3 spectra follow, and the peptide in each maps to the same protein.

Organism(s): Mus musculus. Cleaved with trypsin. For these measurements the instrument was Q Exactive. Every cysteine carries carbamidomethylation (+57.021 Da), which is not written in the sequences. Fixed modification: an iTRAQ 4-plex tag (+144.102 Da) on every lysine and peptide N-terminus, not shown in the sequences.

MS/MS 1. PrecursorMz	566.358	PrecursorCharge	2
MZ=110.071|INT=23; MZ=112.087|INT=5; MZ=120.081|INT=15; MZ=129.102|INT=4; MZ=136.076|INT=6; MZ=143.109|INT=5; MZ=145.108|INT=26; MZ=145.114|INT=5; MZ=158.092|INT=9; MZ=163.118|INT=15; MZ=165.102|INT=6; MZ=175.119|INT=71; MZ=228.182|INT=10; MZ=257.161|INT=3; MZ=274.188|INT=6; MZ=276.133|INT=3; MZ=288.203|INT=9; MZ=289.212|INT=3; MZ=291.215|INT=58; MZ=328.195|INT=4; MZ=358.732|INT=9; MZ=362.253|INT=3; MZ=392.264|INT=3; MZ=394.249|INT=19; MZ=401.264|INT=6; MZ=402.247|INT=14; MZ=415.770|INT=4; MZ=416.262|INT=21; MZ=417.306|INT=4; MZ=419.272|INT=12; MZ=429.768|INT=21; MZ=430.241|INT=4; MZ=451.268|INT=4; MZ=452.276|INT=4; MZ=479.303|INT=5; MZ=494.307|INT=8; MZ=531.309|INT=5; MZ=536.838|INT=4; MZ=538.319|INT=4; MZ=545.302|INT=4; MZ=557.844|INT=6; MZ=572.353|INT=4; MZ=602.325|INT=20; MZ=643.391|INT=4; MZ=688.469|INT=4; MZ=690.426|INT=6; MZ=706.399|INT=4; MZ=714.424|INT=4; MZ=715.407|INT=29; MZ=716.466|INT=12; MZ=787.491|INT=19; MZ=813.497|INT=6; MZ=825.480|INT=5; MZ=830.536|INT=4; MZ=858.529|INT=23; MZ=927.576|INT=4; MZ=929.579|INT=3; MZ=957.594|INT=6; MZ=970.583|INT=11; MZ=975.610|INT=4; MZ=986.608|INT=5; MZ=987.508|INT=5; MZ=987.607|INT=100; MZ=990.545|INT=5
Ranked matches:
#1 KLGEAAVR | very high, 99%
Annotation:
MZ=110.071|INT=23 = n/a; MZ=112.087|INT=5 = imm R-NH3; MZ=120.081|INT=15 = n/a; MZ=129.102|INT=4 = n/a; MZ=136.076|INT=6 = n/a; MZ=143.109|INT=5 = n/a; MZ=145.108|INT=26 = whole tag; MZ=145.114|INT=5 = n/a; MZ=158.092|INT=9 = y1-NH3; MZ=163.118|INT=15 = n/a; MZ=165.102|INT=6 = n/a; MZ=175.119|INT=71 = y1; MZ=228.182|INT=10 = n/a; MZ=257.161|INT=3 = y2-NH3; MZ=274.188|INT=6 = y2; MZ=276.133|INT=3 = n/a; MZ=288.203|INT=9 = n/a; MZ=289.212|INT=3 = n/a; MZ=291.215|INT=58 = n/a; MZ=328.195|INT=4 = y3-NH3; MZ=358.732|INT=9 = b4 2+; MZ=362.253|INT=3 = n/a; MZ=392.264|INT=3 = n/a; MZ=394.249|INT=19 = b5 2+; MZ=401.264|INT=6 = n/a; MZ=402.247|INT=14 = n/a; MZ=415.770|INT=4 = n/a; MZ=416.262|INT=21 = y4; MZ=417.306|INT=4 = b1; MZ=419.272|INT=12 = n/a; MZ=429.768|INT=21 = b6 2+; MZ=430.241|INT=4 = n/a; MZ=451.268|INT=4 = n/a; MZ=452.276|INT=4 = n/a; MZ=479.303|INT=5 = b7 2+; MZ=494.307|INT=8 = n/a; MZ=531.309|INT=5 = n/a; MZ=536.838|INT=4 = n/a; MZ=538.319|INT=4 = n/a; MZ=545.302|INT=4 = y5; MZ=557.844|INT=6 = precursor-NH3 2+; MZ=572.353|INT=4 = n/a; MZ=602.325|INT=20 = y6; MZ=643.391|INT=4 = n/a; MZ=688.469|INT=4 = n/a; MZ=690.426|INT=6 = n/a; MZ=706.399|INT=4 = n/a; MZ=714.424|INT=4 = n/a; MZ=715.407|INT=29 = y7; MZ=716.466|INT=12 = n/a; MZ=787.491|INT=19 = b5; MZ=813.497|INT=6 = n/a; MZ=825.480|INT=5 = n/a; MZ=830.536|INT=4 = a6; MZ=858.529|INT=23 = b6; MZ=927.576|INT=4 = n/a; MZ=929.579|INT=3 = n/a; MZ=957.594|INT=6 = b7; MZ=970.583|INT=11 = n/a; MZ=975.610|INT=4 = n/a; MZ=986.608|INT=5 = n/a; MZ=987.508|INT=5 = n/a; MZ=987.607|INT=100 = n/a; MZ=990.545|INT=5 = n/a

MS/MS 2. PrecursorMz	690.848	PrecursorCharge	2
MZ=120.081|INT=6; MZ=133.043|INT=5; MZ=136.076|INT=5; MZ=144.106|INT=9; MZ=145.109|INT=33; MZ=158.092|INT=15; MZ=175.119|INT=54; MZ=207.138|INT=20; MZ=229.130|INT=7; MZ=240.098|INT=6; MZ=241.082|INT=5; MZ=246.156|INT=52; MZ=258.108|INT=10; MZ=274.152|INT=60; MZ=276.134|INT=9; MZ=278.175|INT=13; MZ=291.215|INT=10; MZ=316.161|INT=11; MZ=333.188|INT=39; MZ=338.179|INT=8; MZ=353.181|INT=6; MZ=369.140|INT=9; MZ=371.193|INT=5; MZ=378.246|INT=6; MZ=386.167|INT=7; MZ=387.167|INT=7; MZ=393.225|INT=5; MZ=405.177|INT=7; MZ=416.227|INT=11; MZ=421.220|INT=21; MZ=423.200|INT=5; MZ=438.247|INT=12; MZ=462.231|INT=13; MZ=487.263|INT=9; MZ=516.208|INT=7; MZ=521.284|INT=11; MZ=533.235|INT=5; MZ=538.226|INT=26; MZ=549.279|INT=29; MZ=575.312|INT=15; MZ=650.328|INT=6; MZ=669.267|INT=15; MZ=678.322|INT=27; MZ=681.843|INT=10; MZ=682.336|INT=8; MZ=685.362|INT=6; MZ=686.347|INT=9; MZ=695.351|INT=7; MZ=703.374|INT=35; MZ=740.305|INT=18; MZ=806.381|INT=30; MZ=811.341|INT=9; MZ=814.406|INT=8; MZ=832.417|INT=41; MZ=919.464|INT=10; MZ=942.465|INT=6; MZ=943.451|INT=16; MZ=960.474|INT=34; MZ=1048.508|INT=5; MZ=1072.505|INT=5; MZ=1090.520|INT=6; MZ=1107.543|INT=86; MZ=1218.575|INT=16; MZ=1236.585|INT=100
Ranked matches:
#1 EFQEQLESAR | very high, 99%
Annotation:
MZ=120.081|INT=6 = imm F; MZ=133.043|INT=5 = n/a; MZ=136.076|INT=5 = n/a; MZ=144.106|INT=9 = n/a; MZ=145.109|INT=33 = whole tag; MZ=158.092|INT=15 = y1-NH3; MZ=175.119|INT=54 = y1; MZ=207.138|INT=20 = n/a; MZ=229.130|INT=7 = y2-NH3; MZ=240.098|INT=6 = QE-H2O internal; MZ=241.082|INT=5 = n/a; MZ=246.156|INT=52 = y2; MZ=258.108|INT=10 = QE internal; MZ=274.152|INT=60 = b1; MZ=276.134|INT=9 = FQ internal; MZ=278.175|INT=13 = n/a; MZ=291.215|INT=10 = n/a; MZ=316.161|INT=11 = y3-NH3; MZ=333.188|INT=39 = y3; MZ=338.179|INT=8 = n/a; MZ=353.181|INT=6 = EQL-H2O internal; MZ=369.140|INT=9 = n/a; MZ=371.193|INT=5 = EQL internal; MZ=378.246|INT=6 = n/a; MZ=386.167|INT=7 = QEQ internal; MZ=387.167|INT=7 = FQE-H2O internal; MZ=393.225|INT=5 = a2; MZ=405.177|INT=7 = FQE internal; MZ=416.227|INT=11 = n/a; MZ=421.220|INT=21 = b2; MZ=423.200|INT=5 = n/a; MZ=438.247|INT=12 = n/a; MZ=462.231|INT=13 = y4; MZ=487.263|INT=9 = n/a; MZ=516.208|INT=7 = n/a; MZ=521.284|INT=11 = a3; MZ=533.235|INT=5 = FQEQ internal; MZ=538.226|INT=26 = n/a; MZ=549.279|INT=29 = b3; MZ=575.312|INT=15 = y5; MZ=650.328|INT=6 = a4; MZ=669.267|INT=15 = n/a; MZ=678.322|INT=27 = b4; MZ=681.843|INT=10 = precursor-H2O 2+; MZ=682.336|INT=8 = precursor-NH3 2+; MZ=685.362|INT=6 = y6-H2O; MZ=686.347|INT=9 = y6-NH3; MZ=695.351|INT=7 = n/a; MZ=703.374|INT=35 = y6; MZ=740.305|INT=18 = n/a; MZ=806.381|INT=30 = b5; MZ=811.341|INT=9 = n/a; MZ=814.406|INT=8 = y7-H2O; MZ=832.417|INT=41 = y7; MZ=919.464|INT=10 = b6; MZ=942.465|INT=6 = y8-H2O; MZ=943.451|INT=16 = y8-NH3; MZ=960.474|INT=34 = y8; MZ=1048.508|INT=5 = b7; MZ=1072.505|INT=5 = n/a; MZ=1090.520|INT=6 = y9-NH3; MZ=1107.543|INT=86 = y9; MZ=1218.575|INT=16 = n/a; MZ=1236.585|INT=100 = n/a

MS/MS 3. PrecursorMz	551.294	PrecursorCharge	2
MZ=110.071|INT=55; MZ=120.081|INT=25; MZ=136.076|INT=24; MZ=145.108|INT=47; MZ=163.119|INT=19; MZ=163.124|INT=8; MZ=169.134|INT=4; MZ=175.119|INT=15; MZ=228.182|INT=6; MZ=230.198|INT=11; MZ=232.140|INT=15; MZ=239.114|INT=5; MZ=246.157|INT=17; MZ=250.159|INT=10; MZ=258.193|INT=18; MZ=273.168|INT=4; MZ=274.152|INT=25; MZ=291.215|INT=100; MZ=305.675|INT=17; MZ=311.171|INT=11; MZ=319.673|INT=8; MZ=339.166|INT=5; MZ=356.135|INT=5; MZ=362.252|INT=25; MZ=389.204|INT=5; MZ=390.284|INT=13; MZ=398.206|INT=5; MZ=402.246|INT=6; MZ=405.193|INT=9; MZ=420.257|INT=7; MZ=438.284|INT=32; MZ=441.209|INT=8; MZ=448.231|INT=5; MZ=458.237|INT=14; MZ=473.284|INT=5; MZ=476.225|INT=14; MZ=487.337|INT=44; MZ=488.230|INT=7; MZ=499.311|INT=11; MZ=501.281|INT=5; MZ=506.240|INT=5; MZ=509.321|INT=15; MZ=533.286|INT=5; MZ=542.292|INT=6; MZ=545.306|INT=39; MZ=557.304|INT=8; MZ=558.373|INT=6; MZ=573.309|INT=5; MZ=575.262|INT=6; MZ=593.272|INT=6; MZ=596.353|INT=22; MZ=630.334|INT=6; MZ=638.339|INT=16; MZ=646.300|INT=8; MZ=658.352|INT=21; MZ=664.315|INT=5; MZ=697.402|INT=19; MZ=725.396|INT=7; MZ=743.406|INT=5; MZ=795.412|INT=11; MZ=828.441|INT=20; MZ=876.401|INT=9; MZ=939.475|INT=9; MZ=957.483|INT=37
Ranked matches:
#1 EMTSAFK | very high, 99%
Annotation:
MZ=110.071|INT=55 = n/a; MZ=120.081|INT=25 = imm F; MZ=136.076|INT=24 = n/a; MZ=145.108|INT=47 = whole tag; MZ=163.119|INT=19 = n/a; MZ=163.124|INT=8 = n/a; MZ=169.134|INT=4 = n/a; MZ=175.119|INT=15 = n/a; MZ=228.182|INT=6 = n/a; MZ=230.198|INT=11 = n/a; MZ=232.140|INT=15 = n/a; MZ=239.114|INT=5 = n/a; MZ=246.157|INT=17 = a1; MZ=250.159|INT=10 = n/a; MZ=258.193|INT=18 = n/a; MZ=273.168|INT=4 = n/a; MZ=274.152|INT=25 = b1; MZ=291.215|INT=100 = y1; MZ=305.675|INT=17 = n/a; MZ=311.171|INT=11 = n/a; MZ=319.673|INT=8 = n/a; MZ=339.166|INT=5 = n/a; MZ=356.135|INT=5 = n/a; MZ=362.252|INT=25 = n/a; MZ=389.204|INT=5 = n/a; MZ=390.284|INT=13 = n/a; MZ=398.206|INT=5 = n/a; MZ=402.246|INT=6 = n/a; MZ=405.193|INT=9 = b2; MZ=420.257|INT=7 = n/a; MZ=438.284|INT=32 = y2; MZ=441.209|INT=8 = n/a; MZ=448.231|INT=5 = n/a; MZ=458.237|INT=14 = n/a; MZ=473.284|INT=5 = n/a; MZ=476.225|INT=14 = n/a; MZ=487.337|INT=44 = n/a; MZ=488.230|INT=7 = b3-H2O; MZ=499.311|INT=11 = n/a; MZ=501.281|INT=5 = n/a; MZ=506.240|INT=5 = b3; MZ=509.321|INT=15 = y3; MZ=533.286|INT=5 = n/a; MZ=542.292|INT=6 = precursor-H2O 2+; MZ=545.306|INT=39 = n/a; MZ=557.304|INT=8 = n/a; MZ=558.373|INT=6 = n/a; MZ=573.309|INT=5 = n/a; MZ=575.262|INT=6 = b4-H2O; MZ=593.272|INT=6 = b4; MZ=596.353|INT=22 = y4; MZ=630.334|INT=6 = n/a; MZ=638.339|INT=16 = n/a; MZ=646.300|INT=8 = b5-H2O; MZ=658.352|INT=21 = n/a; MZ=664.315|INT=5 = b5; MZ=697.402|INT=19 = y5; MZ=725.396|INT=7 = n/a; MZ=743.406|INT=5 = n/a; MZ=795.412|INT=11 = n/a; MZ=828.441|INT=20 = y6; MZ=876.401|INT=9 = n/a; MZ=939.475|INT=9 = n/a; MZ=957.483|INT=37 = n/a

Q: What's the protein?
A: Methylcrotonoyl-CoA carboxylase subunit alpha, mitochondrial (Mccc1, Q99MR8).

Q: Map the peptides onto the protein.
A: EFQEQLESAR (219-228), KLGEAAVR (297-304), EMTSAFK (517-523).

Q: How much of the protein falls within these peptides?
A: Of 717 residues, they cover 25 (3%).